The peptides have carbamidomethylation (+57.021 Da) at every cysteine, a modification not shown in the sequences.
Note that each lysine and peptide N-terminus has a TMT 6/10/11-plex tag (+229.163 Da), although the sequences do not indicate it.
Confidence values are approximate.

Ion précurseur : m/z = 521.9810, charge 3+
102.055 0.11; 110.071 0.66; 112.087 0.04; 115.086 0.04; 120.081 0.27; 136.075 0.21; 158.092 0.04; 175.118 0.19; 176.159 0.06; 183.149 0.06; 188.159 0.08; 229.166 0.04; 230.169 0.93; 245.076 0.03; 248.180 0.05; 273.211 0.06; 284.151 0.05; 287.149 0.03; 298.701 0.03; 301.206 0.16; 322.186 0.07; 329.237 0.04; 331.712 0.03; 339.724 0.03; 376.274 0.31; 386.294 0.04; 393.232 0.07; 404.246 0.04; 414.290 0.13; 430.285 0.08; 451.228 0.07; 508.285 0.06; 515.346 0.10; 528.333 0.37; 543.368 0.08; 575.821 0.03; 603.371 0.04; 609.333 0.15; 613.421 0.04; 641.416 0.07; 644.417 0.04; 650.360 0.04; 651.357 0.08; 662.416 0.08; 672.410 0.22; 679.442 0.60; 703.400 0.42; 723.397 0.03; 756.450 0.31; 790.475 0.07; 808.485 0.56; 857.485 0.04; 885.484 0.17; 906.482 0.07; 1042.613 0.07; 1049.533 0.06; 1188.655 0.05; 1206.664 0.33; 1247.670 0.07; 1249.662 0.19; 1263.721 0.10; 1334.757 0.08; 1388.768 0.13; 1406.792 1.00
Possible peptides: {"ALNIDEFRK": "99%"}
Theoretical neutral mass: 1562.9186 Da
Explained intensity: 48%
Measured neutral mass: 1562.921 Da
Assigned peaks: 102.055 = imm E, 112.087 = imm R-NH3, 120.081 = imm F, 230.169 = intact tag, 273.211 = a1, 301.206 = b1, 331.712 = y3-NH3^2, 376.274 = y1, 386.294 = a2, 414.290 = b2, 515.346 = y2-NH3, 528.333 = b3, 575.821 = y7^2, 613.421 = a4, 641.416 = b4, 662.416 = y3-NH3, 679.442 = y3, 756.450 = b5, 790.475 = y4-H2O, 808.485 = y4, 857.485 = a6, 885.484 = b6, 906.482 = y5-NH3, 1188.655 = b8, 1263.721 = y8

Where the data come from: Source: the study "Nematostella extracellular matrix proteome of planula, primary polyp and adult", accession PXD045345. Sample: Nematostella vectensis. Experimental condition: material: decellularized mesoglea (extracellular matrix). Proteins were subjected to digestion with trypsin. These spectra were measured on Q Exactive.